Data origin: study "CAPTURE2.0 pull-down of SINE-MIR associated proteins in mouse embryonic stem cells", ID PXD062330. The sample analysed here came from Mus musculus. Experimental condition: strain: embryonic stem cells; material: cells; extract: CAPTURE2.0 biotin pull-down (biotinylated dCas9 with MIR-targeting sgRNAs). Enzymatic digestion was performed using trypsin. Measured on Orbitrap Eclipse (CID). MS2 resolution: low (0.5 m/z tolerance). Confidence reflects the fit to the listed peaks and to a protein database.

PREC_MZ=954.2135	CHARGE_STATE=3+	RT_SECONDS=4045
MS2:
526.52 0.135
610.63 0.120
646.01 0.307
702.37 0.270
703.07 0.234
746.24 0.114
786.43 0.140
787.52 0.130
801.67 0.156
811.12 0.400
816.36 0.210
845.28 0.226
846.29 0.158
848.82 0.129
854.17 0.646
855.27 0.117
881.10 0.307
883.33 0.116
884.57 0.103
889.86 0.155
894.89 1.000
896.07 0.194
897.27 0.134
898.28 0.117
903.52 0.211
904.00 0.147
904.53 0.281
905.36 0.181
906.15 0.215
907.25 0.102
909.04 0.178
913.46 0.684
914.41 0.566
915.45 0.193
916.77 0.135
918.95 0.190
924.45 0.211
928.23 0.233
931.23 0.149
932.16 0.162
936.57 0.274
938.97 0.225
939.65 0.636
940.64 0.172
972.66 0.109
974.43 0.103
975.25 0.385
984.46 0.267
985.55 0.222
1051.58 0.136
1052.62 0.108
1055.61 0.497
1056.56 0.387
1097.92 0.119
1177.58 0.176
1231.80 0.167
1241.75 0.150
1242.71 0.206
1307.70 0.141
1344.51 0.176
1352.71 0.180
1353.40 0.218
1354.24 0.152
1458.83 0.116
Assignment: (+229.16)-QAK(+229.16)PPAPAAISESVAAPAALLSADR
Confidence: 0.99
Runners-up: none
Molecular formula: C121[13C]8H216N32[15N]2O38
Calculated monoisotopic mass: 2859.6224 Da
Bonds covered: 12 of 24
From protein: Anillin (Anln, Q8K298)
Taxon: Mus musculus
Annotated peaks: 526.52 b6++ | 610.63 b8++ | 646.01 b9++ | 702.37 b10++ | 746.24 b11++ | 786.43 b3 | 816.36 y8 | 854.17 b13++ | 883.33 b4 | 903.52 b14++ | 913.46 y9 | 938.97 b15++ | 974.43 b16++ | 984.46 y10 | 1051.58 b6 | 1052.62 b6 isotope | 1055.61 y11 | 1056.56 y11 isotope | 1241.75 y13 or b22-H2O++